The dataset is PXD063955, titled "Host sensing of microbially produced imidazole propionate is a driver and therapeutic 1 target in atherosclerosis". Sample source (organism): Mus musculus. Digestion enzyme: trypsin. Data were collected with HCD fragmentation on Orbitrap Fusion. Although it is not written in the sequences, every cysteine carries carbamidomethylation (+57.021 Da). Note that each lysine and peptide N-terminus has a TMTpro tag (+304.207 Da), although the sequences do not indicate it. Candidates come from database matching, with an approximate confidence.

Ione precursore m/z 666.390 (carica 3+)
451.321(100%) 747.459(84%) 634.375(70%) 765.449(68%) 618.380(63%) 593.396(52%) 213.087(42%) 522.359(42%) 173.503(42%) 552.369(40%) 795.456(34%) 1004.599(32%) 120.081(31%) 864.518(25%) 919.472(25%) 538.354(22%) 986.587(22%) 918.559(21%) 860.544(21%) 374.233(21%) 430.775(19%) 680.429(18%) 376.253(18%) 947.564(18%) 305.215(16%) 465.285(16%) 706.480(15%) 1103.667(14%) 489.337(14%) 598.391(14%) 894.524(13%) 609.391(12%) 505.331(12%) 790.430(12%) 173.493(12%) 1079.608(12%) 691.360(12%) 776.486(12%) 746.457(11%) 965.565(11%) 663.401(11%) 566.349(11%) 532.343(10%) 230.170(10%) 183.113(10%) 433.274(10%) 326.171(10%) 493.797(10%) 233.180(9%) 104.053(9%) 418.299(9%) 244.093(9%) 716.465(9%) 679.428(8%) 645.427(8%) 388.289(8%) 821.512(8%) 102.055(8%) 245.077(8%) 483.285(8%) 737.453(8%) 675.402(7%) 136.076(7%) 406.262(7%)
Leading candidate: ALEFVTNPDIAAK, probability 99%
Modifications: only the fixed ones
Molecular formula: C79[13C]14H151N17[15N]4O26
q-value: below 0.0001
Taxon: Mus musculus
Observed mass: 1996.148 Da
Residues the ladder does not order: none
Interpreted peaks:
102.055 E immonium
120.081 F immonium
305.215 intact tag
326.171 int PDI
376.253 b1
451.321 y1
489.337 b2
505.331 y2-17
522.359 y2
593.396 y3
618.380 b3
706.480 y4
737.453 a4
765.449 b4
821.512 y5
864.518 b5
918.559 y6
947.564 b6-18
965.565 b6
1079.608 b7
Probably mixed in: LNIATECLPLDK [z=3] - b2 532.343, y2 566.349, b3 645.427, y3 679.428, b4 716.465, y4 776.486